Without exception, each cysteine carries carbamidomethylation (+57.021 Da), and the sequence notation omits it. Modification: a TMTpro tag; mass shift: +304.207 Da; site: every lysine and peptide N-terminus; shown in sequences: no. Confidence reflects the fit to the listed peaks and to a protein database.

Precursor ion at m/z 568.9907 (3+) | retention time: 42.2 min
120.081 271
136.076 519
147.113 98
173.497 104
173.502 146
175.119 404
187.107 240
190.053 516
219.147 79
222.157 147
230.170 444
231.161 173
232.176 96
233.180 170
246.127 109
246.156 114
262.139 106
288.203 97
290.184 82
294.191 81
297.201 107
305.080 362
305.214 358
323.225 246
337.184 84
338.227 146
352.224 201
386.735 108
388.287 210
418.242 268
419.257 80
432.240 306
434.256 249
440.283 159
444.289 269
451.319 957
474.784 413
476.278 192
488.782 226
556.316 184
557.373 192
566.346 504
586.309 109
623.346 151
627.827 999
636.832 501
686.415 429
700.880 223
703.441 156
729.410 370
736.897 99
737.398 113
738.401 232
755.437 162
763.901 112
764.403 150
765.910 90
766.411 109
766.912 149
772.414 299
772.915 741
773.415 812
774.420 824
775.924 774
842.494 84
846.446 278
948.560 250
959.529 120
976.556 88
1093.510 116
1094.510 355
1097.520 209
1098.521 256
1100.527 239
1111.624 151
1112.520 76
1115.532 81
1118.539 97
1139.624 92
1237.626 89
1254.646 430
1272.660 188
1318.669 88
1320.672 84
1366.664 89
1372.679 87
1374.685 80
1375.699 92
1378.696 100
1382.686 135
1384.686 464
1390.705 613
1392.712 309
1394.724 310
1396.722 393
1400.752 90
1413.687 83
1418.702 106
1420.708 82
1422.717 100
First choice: RLECLYDK - very strong, 99%
Modified residues: only the fixed ones
Intensity explained: 29%
Protein's organism: Rattus norvegicus
Observed mass: 1703.950 Da
Labelled peaks:
- 136.076: imm. Y
- 231.161: b(1)++
- 305.214: tag ion
- 352.224: b(3)++
- 432.240: b(4)++
- 451.319: y(1)+
- 488.782: b(5)++
- 557.373: b(2)-NH3+
- 566.346: y(2)+
- 627.827: b(7)++
- 686.415: b(3)-NH3+
- 703.441: b(3)+
- 729.410: y(3)+
- 842.494: y(4)+
- 846.446: b(4)-NH3+
- 948.560: a(5)+
- 959.529: b(5)-NH3+
- 976.556: b(5)+
- 1111.624: a(6)+
- 1139.624: b(6)+
- 1237.626: b(7)-NH3+
- 1254.646: b(7)+

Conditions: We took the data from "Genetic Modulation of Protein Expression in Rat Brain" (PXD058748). The sample was sourced from Rattus norvegicus. The sample: material: whole brain. Digestion of the proteins employed trypsin. Spectra were acquired by HCD fragmentation; the instrument was Orbitrap Fusion.